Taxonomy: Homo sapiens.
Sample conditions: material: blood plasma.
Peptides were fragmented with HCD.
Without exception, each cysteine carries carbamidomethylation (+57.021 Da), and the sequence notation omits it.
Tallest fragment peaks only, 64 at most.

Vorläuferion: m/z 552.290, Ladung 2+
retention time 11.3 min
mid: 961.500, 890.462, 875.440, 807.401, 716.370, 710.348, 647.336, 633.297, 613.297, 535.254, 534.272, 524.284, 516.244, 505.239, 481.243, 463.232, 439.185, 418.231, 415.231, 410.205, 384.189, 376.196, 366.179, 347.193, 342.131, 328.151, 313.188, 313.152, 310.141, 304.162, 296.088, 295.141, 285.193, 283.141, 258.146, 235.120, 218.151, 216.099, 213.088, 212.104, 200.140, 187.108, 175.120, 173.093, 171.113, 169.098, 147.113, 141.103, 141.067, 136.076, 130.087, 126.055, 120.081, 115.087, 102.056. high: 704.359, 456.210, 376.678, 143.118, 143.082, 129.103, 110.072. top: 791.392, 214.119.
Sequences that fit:
- AAAVSGSAAAEAK (almost certain)
Modifications: none
Formula: C45H78N14O18
Calculated monoisotopic mass: 1102.5619 Da
Explained intensity: 46%
Backbone bonds with an ion: 9 of 12
Protein: Attractin (ATRN, O75882)
Protein positions: 87-99
Order not shown by the fragments: S7-A9
Peaks accounted for: 102.056 [imm(E)]; 115.087 [a2]; 129.103 [y1-H2O]; 130.087 [y1-NH3]; 143.082 [b2]; 147.113 [y1]; 200.140 [y2-H2O]; 214.119 [b3]; 216.099 [internal-GSA]; 218.151 [y2]; 258.146 [internal-AVS]; 285.193 [a4]; 313.188 [b4]; 347.193 [y3]; 418.231 [y4]; 647.336 [y7]; 704.359 [y8]; 791.392 [y9]; 890.462 [y10]; 961.500 [y11]